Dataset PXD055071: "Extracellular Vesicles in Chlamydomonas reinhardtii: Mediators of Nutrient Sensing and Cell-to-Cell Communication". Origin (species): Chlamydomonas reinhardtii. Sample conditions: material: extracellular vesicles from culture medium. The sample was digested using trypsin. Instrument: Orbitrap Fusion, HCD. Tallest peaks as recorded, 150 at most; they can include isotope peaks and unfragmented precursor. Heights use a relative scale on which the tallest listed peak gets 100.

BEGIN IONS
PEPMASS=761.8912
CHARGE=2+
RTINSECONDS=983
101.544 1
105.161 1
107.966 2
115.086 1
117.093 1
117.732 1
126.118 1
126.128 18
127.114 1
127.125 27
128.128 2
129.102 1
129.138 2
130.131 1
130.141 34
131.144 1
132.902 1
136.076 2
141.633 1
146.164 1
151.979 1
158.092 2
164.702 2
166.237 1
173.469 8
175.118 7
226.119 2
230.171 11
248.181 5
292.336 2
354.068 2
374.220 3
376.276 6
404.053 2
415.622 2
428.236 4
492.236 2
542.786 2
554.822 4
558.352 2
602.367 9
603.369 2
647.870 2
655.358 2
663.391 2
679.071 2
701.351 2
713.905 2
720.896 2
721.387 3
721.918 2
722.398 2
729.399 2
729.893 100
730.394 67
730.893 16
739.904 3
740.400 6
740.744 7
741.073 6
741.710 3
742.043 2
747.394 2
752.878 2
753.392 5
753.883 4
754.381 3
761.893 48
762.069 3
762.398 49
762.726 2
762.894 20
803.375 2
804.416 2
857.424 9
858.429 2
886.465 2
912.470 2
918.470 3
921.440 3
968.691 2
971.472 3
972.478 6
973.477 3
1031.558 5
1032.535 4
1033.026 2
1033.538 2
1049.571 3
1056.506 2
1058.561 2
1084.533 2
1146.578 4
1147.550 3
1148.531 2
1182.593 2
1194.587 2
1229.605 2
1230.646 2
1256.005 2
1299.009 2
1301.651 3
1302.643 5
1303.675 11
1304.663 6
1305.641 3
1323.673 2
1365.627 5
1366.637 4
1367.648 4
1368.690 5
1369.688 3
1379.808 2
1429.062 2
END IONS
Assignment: (+229.16)-M(+15.99)DLNSDNLISR (very likely, 90%)
Modified residues: a TMT 6/10/11-plex tag on the N-terminus and oxidation on M1
Error: +1.2 ppm
Matched intensity: 68%
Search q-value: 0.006
From protein: EF-hand domain-containing protein (CHLRE_16g650750v5, A0A2K3CSU1)
Observed mass: 1521.768 Da
Order not shown by the fragments: S5-D6, N7-L8, I9-S10
Annotated peaks: 126.118 (reporter ion), 126.128 (reporter ion), 127.125 (reporter ion), 128.128 (reporter ion), 129.138 (reporter ion), 130.131 (reporter ion), 130.141 (reporter ion), 131.144 (reporter ion), 158.092 (y1-NH3), 175.118 (y1), 230.171 (intact tag), 428.236 (b2-CH4SO), 492.236 (b2), 602.367 (y5), 603.369 (y5 isotope), 701.351 (b4-H2O), 729.893 (p-CH4SO++), 730.394 (p-CH4SO++ isotope), 730.893 (p-CH4SO++ 2nd isotope), 752.878 (p-H2O++), 753.392 (p-NH3++), 761.893 (p++), 762.398 (p++ isotope), 762.894 (p++ 2nd isotope), 804.416 (y7), 857.424 (b6-CH4SO), 858.429 (b6-CH4SO isotope), 918.470 (y8), 921.440 (b6), 971.472 (b7-CH4SO), 1031.558 (y9), 1146.578 (y10), 1148.531 (b8)